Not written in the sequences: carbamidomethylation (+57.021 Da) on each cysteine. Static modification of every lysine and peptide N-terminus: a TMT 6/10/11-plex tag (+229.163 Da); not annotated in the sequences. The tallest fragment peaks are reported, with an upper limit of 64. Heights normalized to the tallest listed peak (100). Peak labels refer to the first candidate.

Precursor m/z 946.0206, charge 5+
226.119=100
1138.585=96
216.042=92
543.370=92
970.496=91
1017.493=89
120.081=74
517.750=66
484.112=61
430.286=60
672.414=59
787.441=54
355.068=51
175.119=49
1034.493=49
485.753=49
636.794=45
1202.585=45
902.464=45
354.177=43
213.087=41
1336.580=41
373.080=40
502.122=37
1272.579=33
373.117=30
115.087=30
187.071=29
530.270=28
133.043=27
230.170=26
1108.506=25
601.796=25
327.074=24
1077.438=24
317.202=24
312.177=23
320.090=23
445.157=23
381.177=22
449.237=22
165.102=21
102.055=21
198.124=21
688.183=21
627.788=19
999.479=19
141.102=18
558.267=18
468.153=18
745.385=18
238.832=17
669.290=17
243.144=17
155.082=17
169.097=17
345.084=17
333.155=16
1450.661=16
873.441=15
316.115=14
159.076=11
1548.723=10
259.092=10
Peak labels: immonium E (102.06); immonium F (120.08); immonium C(cam) (133.04); y1 (175.12); immonium Y(ph) (216.04); APG internal (226.12); tag ion (230.17); y2 (312.18); DAE internal (316.12); b1 (317.20); DM(+15.99)G internal (320.09); QGF internal (333.16); PQQ internal (354.18); CPD internal (373.12); PDPA internal (381.18); b2 (430.29); DAEE internal (445.16); y3 (449.24); EEY(+79.97)-H2O internal (484.11); y10-CH4SO^2 (485.75); EEY(+79.97) internal (502.12); y10^2 (517.75); b3 (543.37); PQQGF internal (558.27); y12^2 (601.80); b4 (672.41); y7-CH4SO (745.39); b5 (787.44); y9-CH4SO (873.44); b6 (902.46); y10-CH4SO (970.50); b7-H2O (999.48); b7 (1017.49); y10 (1034.49); y12-CH4SO (1138.59); y12 (1202.59); b10-CH4SO (1272.58); b10 (1336.58); b12 (1548.72)
First choice: SLLEDDDM(+15.99)GDLVDAEEY(+79.97)LVPQQGFFCPDPAPGAGGM(+15.99)VHHR
Match confidence: 0.85
Mods: oxidation on M8, phosphorylation on Y17 and oxidation on M36 | Elemental formula: C198[13C]4H303N51[15N]O71PS3 | Calculated mass: 4725.0702 Da | Intensity explained: 74% | Cleavages seen: 14 of 39 | Source protein: Receptor tyrosine-protein kinase erbB-2 (ERBB2, P04626) | Organism: Homo sapiens | Measured neutral mass: 4725.067 Da | Residues the ladder does not order: M8-D10, L11-V12, D13-D28, P29-A30, P31-V37

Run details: Sample species: Homo sapiens. The sample was digested using trypsin. Instrument: Q Exactive; fragmentation: HCD.